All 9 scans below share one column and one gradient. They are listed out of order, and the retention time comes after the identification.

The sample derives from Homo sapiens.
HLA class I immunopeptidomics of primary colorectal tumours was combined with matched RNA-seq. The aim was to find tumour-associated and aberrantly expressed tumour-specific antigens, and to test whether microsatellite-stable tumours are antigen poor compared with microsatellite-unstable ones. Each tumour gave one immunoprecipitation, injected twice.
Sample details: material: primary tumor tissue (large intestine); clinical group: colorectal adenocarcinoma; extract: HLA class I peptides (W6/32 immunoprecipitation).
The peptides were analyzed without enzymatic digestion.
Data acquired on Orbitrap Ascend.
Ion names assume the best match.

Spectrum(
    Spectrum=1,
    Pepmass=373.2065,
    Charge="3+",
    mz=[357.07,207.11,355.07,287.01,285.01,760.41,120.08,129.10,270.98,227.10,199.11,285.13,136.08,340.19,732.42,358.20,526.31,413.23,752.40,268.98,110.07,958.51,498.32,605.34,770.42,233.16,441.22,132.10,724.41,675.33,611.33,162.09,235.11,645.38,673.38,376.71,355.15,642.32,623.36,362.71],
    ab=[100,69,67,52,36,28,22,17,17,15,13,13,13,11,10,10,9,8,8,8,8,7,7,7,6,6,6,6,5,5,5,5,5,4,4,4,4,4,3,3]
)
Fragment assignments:
207.11,a2
760.41,b6
120.08,immonium F
340.19,y3-H2O
732.42,a6
358.20,y3
526.31,int LKFH
413.23,int KFH
752.40,y6-H2O
110.07,immonium H
605.34,b5-H2O
770.42,y6
132.10,y1
235.11,b2
376.71,y6-H2O^2
642.32,y5
623.36,b5
Top candidate: SFLKFHPEL
Conf.: 99%
Alternatives: nothing close
RT (min): 85.6

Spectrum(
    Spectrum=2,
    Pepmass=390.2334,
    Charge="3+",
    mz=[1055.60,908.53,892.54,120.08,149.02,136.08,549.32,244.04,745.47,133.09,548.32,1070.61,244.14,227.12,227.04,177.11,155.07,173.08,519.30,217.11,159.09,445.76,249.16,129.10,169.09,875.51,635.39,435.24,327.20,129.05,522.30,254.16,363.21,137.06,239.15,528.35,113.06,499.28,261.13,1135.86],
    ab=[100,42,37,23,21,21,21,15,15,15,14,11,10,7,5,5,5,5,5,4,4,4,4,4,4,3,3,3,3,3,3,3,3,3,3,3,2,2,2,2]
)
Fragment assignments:
1055.60,y8
892.54,y7
120.08,immonium F
136.08,immonium Y
244.14,int SR
519.30,y8-H2O^2
249.16,a2
875.51,y7-NH3
635.39,y5
522.30,y4
Top candidate: IYTRILSRF
Conf.: 95%
Alternatives: nothing close
RT (min): 75.6

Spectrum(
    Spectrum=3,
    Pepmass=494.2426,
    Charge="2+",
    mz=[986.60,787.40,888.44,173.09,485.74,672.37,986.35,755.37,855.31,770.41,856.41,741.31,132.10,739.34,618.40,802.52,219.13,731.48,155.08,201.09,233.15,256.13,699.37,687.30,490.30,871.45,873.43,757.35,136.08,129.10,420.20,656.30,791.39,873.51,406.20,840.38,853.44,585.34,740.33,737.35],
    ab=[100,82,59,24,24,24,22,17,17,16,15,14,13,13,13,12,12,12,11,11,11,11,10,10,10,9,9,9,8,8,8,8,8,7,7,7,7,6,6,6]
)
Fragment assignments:
787.40,y7
173.09,a2
672.37,y6
132.10,y1
201.09,b2
585.34,y5
Top candidate: AEDSARPEL
Conf.: 99%
Alternatives: nothing close
RT (min): 35.6

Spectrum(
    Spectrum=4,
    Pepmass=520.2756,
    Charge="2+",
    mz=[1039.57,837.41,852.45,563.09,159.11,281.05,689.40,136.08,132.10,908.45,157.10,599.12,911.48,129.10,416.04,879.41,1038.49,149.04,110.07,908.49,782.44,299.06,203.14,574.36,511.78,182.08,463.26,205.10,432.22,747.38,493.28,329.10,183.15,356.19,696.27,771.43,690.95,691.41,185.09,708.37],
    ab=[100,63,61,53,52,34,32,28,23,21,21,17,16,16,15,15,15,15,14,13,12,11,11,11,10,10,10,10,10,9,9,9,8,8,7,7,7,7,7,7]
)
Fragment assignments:
837.41,b7
132.10,y1
908.45,b8
110.07,immonium H
203.14,y2
493.28,b4
708.37,b6
Top candidate: LEHLTNEAL
Conf.: 99%
Alternatives: nothing close
Probably mixed in: KELEAISHL, charge 2, m/z 520.29; its peaks: y3 356.19, y7 782.44, b8 908.49, y8 911.48
RT (min): 54.8

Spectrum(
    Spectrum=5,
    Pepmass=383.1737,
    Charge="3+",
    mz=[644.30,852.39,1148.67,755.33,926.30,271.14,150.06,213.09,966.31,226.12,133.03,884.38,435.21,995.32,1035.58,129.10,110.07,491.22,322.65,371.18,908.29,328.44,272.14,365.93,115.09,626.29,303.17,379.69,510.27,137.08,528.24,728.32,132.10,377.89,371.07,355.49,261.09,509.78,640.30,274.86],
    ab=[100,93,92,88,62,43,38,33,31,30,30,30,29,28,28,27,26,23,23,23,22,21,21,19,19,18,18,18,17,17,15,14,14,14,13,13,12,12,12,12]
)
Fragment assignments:
644.30,b5
852.39,b7-NH3
150.06,y1
435.21,b7^2
491.22,b8-NH3^2
322.65,b5^2
371.18,b6^2
272.14,b2
626.29,b5-H2O
261.09,y2-H2O
Top candidate: RDKEDPQEM
Conf.: 99%
Alternatives: nothing close
RT (min): 16.5

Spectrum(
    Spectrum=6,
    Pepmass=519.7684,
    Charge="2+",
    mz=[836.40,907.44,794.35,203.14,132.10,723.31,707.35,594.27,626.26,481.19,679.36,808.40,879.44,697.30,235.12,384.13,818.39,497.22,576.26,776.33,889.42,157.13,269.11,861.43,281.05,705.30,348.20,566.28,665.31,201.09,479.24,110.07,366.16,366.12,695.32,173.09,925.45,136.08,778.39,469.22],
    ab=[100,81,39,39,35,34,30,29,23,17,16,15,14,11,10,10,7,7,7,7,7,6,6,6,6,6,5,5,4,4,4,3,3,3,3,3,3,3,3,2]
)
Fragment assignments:
836.40,b7
907.44,b8
203.14,y2
132.10,y1
723.31,int PHMDIE
707.35,b6
594.27,b5
481.19,int PHMD
679.36,a6
808.40,a7
879.44,a8
235.12,int PH
384.13,int HMD
818.39,b7-H2O
497.22,int HMDI
576.26,b5-H2O
889.42,b8-H2O
269.11,int HM
348.20,b3
566.28,a5
201.09,int EA
479.24,b4
110.07,immonium H
366.16,int PHM
173.09,int EA-CO
925.45,y8
Top candidate: IPHMDIEAL
Conf.: 99%
Alternatives: nothing close
RT (min): 89.0

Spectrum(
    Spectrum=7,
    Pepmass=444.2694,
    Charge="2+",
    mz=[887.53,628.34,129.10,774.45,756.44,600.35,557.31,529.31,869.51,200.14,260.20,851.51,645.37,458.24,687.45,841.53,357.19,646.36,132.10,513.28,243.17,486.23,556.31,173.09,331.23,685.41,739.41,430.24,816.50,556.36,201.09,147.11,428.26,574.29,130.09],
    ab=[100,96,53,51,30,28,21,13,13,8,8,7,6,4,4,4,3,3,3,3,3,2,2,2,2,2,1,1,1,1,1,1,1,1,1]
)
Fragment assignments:
887.53,precursor
628.34,b6
756.44,b7
600.35,a6
557.31,b5
529.31,a5
260.20,y2
458.24,b4
687.45,y6
357.19,b3
132.10,y1
243.17,y2-NH3
173.09,a2
331.23,y3
739.41,b7-NH3
430.24,a4
816.50,y7
201.09,b2
428.26,int RTVA
Top candidate: AERTVAKL
Conf.: 99%
Alternatives: nothing close
RT (min): 24.4

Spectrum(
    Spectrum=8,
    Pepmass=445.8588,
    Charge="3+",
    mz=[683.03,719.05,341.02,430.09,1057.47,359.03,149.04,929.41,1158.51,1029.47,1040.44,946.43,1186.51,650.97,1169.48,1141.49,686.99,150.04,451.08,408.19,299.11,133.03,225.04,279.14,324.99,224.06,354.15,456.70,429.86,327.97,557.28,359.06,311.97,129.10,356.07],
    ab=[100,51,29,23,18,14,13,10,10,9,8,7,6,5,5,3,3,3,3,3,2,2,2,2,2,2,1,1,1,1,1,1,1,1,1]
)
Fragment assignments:
1057.47,b8
929.41,b7
1158.51,a9
1029.47,a8
1040.44,b8-NH3
1186.51,b9
1169.48,b9-NH3
408.19,b6^2
279.14,b4^2
456.70,b7-NH3^2
557.28,b4
Top candidate: RERDEENQEM
Conf.: 99%
Alternatives: nothing close
RT (min): 14.2

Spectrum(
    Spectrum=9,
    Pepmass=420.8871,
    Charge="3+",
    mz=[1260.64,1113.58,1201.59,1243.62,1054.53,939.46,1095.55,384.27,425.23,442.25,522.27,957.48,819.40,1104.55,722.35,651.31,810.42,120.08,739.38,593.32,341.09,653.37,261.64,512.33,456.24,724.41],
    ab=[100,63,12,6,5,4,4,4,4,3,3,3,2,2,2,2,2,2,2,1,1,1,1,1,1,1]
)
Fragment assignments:
1260.64,precursor
939.46,b8
425.23,b3-NH3
442.25,b3
522.27,y4
819.40,y7
1104.55,y9
722.35,y6
651.31,y5
810.42,b7
120.08,immonium F
739.38,b6
593.32,b5-NH3
261.64,b4-NH3^2
Top candidate: RERPAEAERF
Conf.: 99%
Alternatives: nothing close
RT (min): 25.6